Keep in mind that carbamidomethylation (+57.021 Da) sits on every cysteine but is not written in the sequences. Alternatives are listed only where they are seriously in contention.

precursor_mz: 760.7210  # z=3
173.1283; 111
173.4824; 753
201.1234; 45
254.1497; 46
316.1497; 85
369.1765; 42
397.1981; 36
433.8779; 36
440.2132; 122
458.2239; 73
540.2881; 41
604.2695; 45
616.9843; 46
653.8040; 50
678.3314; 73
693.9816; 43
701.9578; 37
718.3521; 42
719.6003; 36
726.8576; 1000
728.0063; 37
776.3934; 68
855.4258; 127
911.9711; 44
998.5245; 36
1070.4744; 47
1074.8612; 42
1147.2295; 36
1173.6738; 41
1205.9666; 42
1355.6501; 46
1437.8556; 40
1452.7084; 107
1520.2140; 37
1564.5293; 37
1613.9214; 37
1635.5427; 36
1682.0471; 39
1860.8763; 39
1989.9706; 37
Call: SIDAALSAVPPQATACCLAHVK
Posterior probability: 90%
Modified residues: only the fixed ones | Chemical formula: C97H162N28O31S2 | Calculated monoisotopic mass: 2279.1402 Da | Precursor mass error: +0.4 ppm | Explained intensity: 52% | Source protein: Uncharacterized protein (CHLRE_11g477850v5, A0A2K3D8G2) | Organism: Chlamydomonas reinhardtii | Measured neutral mass: 2279.141 Da | Order not fixed by the main ion series: S1-I2, S7-A8, P11-K22
Ion assignments:
726.8576: y13²⁺
855.4258: y16²⁺
440.2132: b5-H2O
173.1283: a2
1452.7084: y13
316.1497: b3
458.2239: b5
678.3314: y12²⁺
776.3934: y14²⁺
1355.6501: y12
201.1234: b2
911.9711: y17²⁺
369.1765: b4-H2O

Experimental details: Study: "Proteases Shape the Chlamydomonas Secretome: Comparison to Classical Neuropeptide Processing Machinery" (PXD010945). Origin (species): Chlamydomonas reinhardtii. Sample conditions: material: soluble secretome of mating gametes; extract: SDS-PAGE gel slice, tryptic digest. The protease here was trypsin. Fragmentation was carried out by HCD, with Orbitrap Fusion as the instrument.